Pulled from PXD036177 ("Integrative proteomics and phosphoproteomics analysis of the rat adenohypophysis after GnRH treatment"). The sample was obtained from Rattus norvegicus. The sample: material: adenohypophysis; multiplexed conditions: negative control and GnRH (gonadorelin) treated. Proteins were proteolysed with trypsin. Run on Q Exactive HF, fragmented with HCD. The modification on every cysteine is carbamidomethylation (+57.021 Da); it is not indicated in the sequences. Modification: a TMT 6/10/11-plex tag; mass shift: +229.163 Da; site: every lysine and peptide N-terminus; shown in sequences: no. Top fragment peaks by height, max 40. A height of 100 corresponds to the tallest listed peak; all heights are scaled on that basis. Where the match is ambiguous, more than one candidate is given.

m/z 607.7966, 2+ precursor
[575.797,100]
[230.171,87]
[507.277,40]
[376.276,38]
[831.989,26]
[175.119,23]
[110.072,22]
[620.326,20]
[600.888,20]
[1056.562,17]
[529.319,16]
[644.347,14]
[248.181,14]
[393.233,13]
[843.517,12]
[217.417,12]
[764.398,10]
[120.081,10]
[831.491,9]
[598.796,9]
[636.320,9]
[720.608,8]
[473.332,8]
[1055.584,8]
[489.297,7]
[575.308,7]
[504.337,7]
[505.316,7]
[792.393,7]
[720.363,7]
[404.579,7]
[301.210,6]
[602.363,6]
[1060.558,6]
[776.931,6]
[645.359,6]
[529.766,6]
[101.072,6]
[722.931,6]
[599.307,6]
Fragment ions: 175.119 [y1 +R], 792.393 [b4], 764.398 [a4], 575.797 [parent-CH4SO 2+], 598.796 [parent-H2O 2+], 120.081 [F immonium], 230.171 [tag ion]
Assignment: DNFWM(+15.99)TR 0.90
Mods: oxidation on M5; Calculated mass: 1213.5753 Da; Error: +2.8 ppm; Share of listed intensity explained: 38%; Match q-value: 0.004; Protein: Actin-related protein 2 (Actr2, Q5M7U6); Residues: 369-375; Taxon: Rattus norvegicus; Precursor neutral mass: 1213.579 Da